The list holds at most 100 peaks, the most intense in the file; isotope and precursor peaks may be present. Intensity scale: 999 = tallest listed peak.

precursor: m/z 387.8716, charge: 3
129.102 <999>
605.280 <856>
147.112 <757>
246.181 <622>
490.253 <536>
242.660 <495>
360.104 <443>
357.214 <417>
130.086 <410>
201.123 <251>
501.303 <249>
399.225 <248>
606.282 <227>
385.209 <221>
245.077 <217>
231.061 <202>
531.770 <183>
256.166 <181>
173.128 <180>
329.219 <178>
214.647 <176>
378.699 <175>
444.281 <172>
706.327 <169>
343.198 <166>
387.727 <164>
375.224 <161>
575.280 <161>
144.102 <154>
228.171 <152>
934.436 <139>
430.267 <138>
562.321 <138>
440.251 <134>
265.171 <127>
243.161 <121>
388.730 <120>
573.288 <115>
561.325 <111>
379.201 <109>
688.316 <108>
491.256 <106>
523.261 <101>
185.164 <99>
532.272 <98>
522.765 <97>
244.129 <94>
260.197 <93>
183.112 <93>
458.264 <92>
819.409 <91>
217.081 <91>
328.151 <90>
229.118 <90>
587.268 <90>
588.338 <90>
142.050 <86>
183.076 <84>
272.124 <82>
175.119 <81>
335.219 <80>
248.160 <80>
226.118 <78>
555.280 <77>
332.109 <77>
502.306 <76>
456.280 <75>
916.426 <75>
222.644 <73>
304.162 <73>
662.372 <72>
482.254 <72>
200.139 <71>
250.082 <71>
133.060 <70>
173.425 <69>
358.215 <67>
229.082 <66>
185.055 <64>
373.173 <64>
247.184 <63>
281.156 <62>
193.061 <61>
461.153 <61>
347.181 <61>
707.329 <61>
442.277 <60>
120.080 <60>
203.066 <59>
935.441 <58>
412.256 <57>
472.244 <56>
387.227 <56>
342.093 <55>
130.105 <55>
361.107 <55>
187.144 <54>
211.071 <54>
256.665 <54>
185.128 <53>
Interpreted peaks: [(129.102, "y1-H2O"), (130.086, "y1-NH3"), (130.105, "y1-H2O M+1"), (147.112, "y1"), (228.171, "b2"), (246.181, "y2"), (247.184, "y2 M+1"), (332.109, "int. TDD"), (342.093, "int. DDE-H2O"), (343.198, "b3"), (357.214, "y3-H2O"), (358.215, "y3-H2O M+1"), (360.104, "int. DDE"), (361.107, "int. DDE M+1"), (375.224, "y3"), (456.280, "b4"), (458.264, "int. KDLT"), (461.153, "int. TDDE"), (472.244, "y4-H2O"), (490.253, "y4"), (491.256, "y4 M+1"), (522.765, "y9-H2O^2+"), (523.261, "y9-NH3^2+"), (531.770, "y9^2+"), (532.272, "y9^2+ M+1"), (587.268, "y5-H2O"), (605.280, "y5"), (606.282, "y5 M+1"), (688.316, "y6-H2O"), (706.327, "y6"), (707.329, "y6 M+1"), (819.409, "y7"), (916.426, "b8"), (934.436, "y8"), (935.441, "y8 M+1")]
Assignment: VKDLTDDEVK
Match probability: 99%
Not ruled out: -
Mass error: +0.4 ppm | Neutral mass: 1160.593 Da

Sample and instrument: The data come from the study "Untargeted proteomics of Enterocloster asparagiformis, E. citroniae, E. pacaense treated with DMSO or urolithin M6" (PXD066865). Proteolytic enzyme: trypsin. Analysis was carried out on Orbitrap Fusion.